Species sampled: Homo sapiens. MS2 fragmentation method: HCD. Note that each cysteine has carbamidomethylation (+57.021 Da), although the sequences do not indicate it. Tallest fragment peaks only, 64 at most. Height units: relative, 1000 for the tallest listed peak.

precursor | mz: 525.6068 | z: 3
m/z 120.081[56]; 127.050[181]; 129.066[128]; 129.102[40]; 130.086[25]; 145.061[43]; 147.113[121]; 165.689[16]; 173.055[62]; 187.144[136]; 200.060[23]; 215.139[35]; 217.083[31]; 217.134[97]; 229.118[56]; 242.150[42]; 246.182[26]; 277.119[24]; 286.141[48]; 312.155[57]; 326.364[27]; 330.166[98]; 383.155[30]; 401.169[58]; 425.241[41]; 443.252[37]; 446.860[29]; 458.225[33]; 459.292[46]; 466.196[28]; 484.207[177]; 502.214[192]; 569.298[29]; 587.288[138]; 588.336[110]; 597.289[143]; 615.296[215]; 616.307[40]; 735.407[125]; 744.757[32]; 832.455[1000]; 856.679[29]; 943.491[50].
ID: GDLDTLQPFENVVK (prob. 99%)
Modifications: none | Molecular formula: C70H111N17O24 | Calculated monoisotopic mass: 1573.7988 Da | Matched intensity: 79% | From protein: Retroviral-like aspartic protease 1 (ASPRV1, Q53RT3) | Location: 231-244 | Taxon: Homo sapiens | Neutral mass: 1573.799 Da | Residues the ladder does not order: G1-D2, N11-V12
Annotated peaks: y7 (832.455), b6 (615.296), b5 (502.214), b5-H2O (484.207), b6-H2O (597.289), int TL-CO (187.144), y6 (735.407), y1 (147.113), y5 (588.336), int LDT (330.166), b2 (173.055), b4 (401.169), int LDT-H2O (312.155), imm(F) (120.081), int DL (229.118), y8-NH3 (943.491), b3 (286.141), y4 (459.292), a2 (145.061), int LQ (242.150), y1-H2O (129.102), int LDTL (443.252), int TL (215.139), int DTLQ (458.225), int DT (217.083), b4-H2O (383.155), y2 (246.182), y1-NH3 (130.086), int FE (277.119)